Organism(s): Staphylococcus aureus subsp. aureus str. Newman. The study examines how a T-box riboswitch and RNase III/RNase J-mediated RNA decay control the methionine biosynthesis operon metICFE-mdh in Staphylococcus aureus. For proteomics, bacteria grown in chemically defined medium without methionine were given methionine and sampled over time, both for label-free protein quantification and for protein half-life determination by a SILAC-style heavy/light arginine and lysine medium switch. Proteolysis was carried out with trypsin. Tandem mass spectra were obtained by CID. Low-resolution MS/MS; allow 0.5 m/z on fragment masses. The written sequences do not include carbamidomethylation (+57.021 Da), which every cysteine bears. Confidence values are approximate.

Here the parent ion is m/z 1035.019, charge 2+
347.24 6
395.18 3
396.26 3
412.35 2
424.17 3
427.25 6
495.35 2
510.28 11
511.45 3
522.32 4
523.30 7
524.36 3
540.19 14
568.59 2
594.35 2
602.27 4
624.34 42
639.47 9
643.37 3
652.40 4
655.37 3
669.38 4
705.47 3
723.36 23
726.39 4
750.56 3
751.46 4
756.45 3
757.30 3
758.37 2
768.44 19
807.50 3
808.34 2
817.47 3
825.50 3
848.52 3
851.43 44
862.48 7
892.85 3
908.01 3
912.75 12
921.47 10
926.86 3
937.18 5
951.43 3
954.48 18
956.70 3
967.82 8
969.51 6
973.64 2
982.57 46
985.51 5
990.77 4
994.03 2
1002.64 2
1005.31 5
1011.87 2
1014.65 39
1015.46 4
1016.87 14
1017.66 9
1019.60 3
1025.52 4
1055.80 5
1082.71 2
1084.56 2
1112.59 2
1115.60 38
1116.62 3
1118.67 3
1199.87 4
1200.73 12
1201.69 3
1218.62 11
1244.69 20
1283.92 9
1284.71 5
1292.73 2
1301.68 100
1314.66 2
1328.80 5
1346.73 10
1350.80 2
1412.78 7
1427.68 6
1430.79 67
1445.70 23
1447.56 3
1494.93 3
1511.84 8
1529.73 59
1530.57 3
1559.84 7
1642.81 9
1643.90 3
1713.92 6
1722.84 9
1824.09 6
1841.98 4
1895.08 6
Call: VQQAIVEGETYQVNYTAR (very high)
Modifications: none
Formula: C90H141N25O31
Theoretical neutral mass: 2068.0225 Da
Matched intensity: 71%
Backbone bonds with an ion: 15 of 17
From protein: Anthranilate/para-aminobenzoate synthase component I (pabB, A0A0H3K7H3)
Residues: 126-143
Species: Staphylococcus aureus
Precursor neutral mass: 2068.023 Da
Residues whose order the peaks leave open: T16-R18
Fragment annotation: 347.24: y(3), 427.25: b(4), 510.28: y(4), 511.45: y(4) M+1, 522.32: b(5)-H2O, 523.30: b(5)-NH3, 524.36: b(5)-NH3 M+1, 540.19: b(5), 624.34: y(5), 639.47: b(6), 705.47: y(6)-H2O, 723.36: y(6), 750.56: b(7)-H2O, 751.46: b(7)-NH3, 768.44: b(7), 807.50: b(8)-H2O, 825.50: b(8), 851.43: y(7), 921.47: y(16)^2+, 954.48: b(9), 985.51: y(17)^2+, 1014.65: y(8), 1015.46: y(8) M+1, 1115.60: y(9), 1116.62: y(9) M+1, 1200.73: b(11)-H2O, 1218.62: b(11), 1244.69: y(10), 1301.68: y(11), 1346.73: b(12), 1427.68: b(13)-H2O, 1430.79: y(12), 1445.70: b(13), 1529.73: y(13), 1530.57: y(13) M+1, 1559.84: b(14), 1642.81: y(14), 1643.90: y(14) M+1, 1713.92: y(15), 1722.84: b(15), 1841.98: y(16)